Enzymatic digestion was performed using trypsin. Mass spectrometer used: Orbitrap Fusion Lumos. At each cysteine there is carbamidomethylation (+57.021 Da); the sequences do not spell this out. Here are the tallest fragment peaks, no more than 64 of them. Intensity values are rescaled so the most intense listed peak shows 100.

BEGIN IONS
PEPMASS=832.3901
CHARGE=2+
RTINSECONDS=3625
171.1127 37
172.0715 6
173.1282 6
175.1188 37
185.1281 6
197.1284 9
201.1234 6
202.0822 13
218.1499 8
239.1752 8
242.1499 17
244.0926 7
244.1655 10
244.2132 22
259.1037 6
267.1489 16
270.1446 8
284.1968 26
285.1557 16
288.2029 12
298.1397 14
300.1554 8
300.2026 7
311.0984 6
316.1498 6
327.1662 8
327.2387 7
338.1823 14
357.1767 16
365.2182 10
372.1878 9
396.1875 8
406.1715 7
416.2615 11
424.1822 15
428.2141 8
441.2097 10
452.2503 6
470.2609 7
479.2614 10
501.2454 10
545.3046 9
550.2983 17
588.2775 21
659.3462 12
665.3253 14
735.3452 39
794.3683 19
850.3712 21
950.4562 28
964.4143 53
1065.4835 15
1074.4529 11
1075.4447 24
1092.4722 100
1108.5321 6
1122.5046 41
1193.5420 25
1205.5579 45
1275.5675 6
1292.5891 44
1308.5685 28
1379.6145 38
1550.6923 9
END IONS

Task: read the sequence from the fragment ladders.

Taking the precursor at m/z 832.3901 with its charge of 2+, we get a neutral mass of 1662.766 Da.

y series (read from the C-terminus; start 19.018, water plus a proton):
y1 175.1188: +156.1010 = R
y2 338.1823: +163.0635 = Y
y3 501.2454: +163.0631 = Y
y4 588.2775: +87.0321 = S
y5 735.3452: +147.0677 = F
y6 850.3712: +115.0260 = D
y7 964.4143: +114.0431 = N
y8 1092.4722: +128.0579 = Q
y9 1205.5579: +113.0857 = L/I
y10 1292.5891: +87.0312 = S
y11 1379.6145: +87.0254 = S
y13 1550.6923: +171.0778 = a gap that may be G + N (this step gives no order)
Last y ion to whole peptide (MH+): 113.08 = L/I

The b-ion series, read from the N-terminus, with a start of 1.007 (one proton):
b2 171.1127: +170.1054 = a gap that may be A + V, or G + L/I (this step gives no order)
b3 285.1557: +114.0430 = N
b4 372.1878: +87.0321 = S

Across the two ladders, b 171.1127 to the complement of y 1550.6923: 57.02 = G

The peptide LGNSSIQNDFSYYR is the match, with a theoretical mass of 1662.764 Da. Telling L from I takes more than these masses.

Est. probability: 99%
Peak identities: [(171.1127, "b2"), (172.0715, "internal GN"), (173.1282, "internal SI-CO"), (175.1188, "y1"), (201.1234, "internal SI"), (202.0822, "internal NS"), (242.1499, "internal IQ"), (259.1037, "internal GNS"), (285.1557, "b3"), (338.1823, "y2"), (372.1878, "b4"), (441.2097, "b5-H2O"), (501.2454, "y3"), (588.2775, "y4"), (735.3452, "y5"), (850.3712, "y6"), (964.4143, "y7"), (1075.4447, "y8-NH3"), (1092.4722, "y8"), (1205.5579, "y9"), (1275.5675, "y10-NH3"), (1292.5891, "y10"), (1379.6145, "y11"), (1550.6923, "y13")]
Probably mixed in: IGLADAGDGVEDANFAK, charge 2, m/z 831.90; its peaks: y2 218.1499, b3 284.1968, y3 365.2182, b5 470.2609, y4 479.2614, y5 550.2983, y6 665.3253, y7 794.3683, y9 950.4562, y10 1065.4835, y11 1122.5046, y12 1193.5420, y13 1308.5685